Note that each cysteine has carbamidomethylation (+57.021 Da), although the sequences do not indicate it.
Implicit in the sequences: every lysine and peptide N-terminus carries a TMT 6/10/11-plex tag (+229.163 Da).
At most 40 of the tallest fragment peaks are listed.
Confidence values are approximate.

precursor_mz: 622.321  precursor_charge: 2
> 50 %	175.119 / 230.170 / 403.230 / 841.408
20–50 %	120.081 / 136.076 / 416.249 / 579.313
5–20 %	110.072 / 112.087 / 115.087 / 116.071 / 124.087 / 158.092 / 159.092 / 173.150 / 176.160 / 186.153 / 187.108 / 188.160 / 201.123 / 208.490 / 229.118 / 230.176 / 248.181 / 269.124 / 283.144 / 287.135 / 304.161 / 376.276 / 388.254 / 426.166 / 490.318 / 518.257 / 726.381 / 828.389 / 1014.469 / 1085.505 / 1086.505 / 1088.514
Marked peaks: y1 +R at 175.119; y2 +E at 304.161; y3 +V at 403.230; y4 +D at 518.257; y6 +YF at 828.389; b1 +W at 416.249; b2 +Y at 579.313; b3 +F at 726.381; b4 +D at 841.408; y1-NH3 at 158.092; y2-NH3 at 287.135; a1 at 388.254; internal VE-CO at 201.123; internal VE at 229.118; internal YFD at 426.166; imm. R-NH3 at 112.087; imm. F at 120.081; imm. Y at 136.076; imm. W at 159.092; tag ion at 230.170
Candidate: WYFDVER
ID confidence: 99%
PTMs: only the fixed ones | Explained intensity: 74% | Precursor neutral mass: 1242.627 Da | Stretches of unproven order: none

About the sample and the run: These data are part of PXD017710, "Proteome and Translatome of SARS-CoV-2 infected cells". The sample under study is from Homo sapiens. Conditions of this sample: run type: fraction series; material: cells; fraction: 4. The proteins were cleaved with trypsin. Instrument: Q Exactive HF; fragmentation: HCD.